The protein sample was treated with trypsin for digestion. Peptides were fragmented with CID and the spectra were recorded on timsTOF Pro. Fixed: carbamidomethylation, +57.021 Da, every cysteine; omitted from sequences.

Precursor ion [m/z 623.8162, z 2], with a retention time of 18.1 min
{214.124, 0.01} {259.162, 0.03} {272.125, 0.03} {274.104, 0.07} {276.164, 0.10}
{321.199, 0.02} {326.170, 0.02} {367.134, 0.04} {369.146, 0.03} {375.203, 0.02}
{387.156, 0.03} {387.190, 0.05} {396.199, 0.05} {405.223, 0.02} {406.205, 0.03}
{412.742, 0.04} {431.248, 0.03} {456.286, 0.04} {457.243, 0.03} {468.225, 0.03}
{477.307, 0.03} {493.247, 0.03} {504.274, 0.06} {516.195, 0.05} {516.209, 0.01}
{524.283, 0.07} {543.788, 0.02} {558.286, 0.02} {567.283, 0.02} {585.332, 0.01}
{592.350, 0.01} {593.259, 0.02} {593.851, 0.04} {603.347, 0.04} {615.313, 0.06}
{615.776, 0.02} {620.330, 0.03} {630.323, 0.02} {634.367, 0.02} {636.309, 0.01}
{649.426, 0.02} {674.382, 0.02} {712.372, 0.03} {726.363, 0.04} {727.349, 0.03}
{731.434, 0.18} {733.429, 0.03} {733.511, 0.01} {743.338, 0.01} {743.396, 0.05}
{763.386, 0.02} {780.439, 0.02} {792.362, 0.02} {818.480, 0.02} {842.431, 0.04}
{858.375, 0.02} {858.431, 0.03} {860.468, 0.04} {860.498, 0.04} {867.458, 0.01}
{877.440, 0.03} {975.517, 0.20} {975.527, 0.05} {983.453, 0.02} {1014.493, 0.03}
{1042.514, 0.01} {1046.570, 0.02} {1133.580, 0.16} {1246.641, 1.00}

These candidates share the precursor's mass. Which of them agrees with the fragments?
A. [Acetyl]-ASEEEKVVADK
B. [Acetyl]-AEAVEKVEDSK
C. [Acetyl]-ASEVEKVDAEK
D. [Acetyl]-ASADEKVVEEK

It is D, [Acetyl]-ASADEKVVEEK. Match counts for b and y ions: 3 for A, 2 for B, 2 for C and 10 for D.

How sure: very high, 99%
Peak assignments: b3 (272.125); int(SAD) (274.104); b4-H2O (369.146); b4 (387.156); y3-H2O (387.190); int(EKVV) (456.286); y4 (504.274); b5 (516.195); y10-H2O++ (558.286); y10++ (567.283); y5-H2O (585.332); y5 (603.347); prec-NH3++ (615.313); y6 (731.434); b8 (842.431); y7 (860.468); y8 (975.517); y10 (1133.580)